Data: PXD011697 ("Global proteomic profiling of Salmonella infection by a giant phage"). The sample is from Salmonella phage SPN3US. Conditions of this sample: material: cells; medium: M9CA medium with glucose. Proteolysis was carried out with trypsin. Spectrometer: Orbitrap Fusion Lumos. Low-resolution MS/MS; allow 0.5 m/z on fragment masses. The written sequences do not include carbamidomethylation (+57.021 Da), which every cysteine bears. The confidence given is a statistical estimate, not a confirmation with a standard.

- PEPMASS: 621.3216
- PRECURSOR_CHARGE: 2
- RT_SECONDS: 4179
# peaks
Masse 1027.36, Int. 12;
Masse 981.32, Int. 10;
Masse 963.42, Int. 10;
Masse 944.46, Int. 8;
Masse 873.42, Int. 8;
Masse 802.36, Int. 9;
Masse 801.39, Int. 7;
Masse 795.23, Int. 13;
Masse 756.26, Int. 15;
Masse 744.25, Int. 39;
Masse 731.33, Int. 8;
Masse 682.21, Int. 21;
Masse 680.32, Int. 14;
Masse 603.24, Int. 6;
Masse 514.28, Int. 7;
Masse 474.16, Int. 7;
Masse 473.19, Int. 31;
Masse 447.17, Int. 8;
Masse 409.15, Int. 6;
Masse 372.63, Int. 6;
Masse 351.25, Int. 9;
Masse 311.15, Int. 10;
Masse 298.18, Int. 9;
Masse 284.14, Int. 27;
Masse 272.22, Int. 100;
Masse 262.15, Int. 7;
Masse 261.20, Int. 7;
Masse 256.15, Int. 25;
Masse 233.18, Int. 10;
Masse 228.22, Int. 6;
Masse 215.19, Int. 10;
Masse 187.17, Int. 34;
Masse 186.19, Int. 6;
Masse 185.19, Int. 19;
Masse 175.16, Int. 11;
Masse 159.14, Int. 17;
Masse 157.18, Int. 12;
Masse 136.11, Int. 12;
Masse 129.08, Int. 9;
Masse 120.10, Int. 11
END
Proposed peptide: TLPWPM[+15.9949]LDPR [90%]
Mods: oxidation on M6
Explained intensity: 44%
Order not shown by the fragments: T1-L2, P3-W4, P5-D8
Assigned peaks: 157.18 (y1-H2O), 159.14 (imm(W)), 175.16 (y1), 187.17 (a2), 215.19 (b2), 272.22 (y2), 284.14 (a3), 372.63 (y6++), 514.28 (y8++), 744.25 (y6)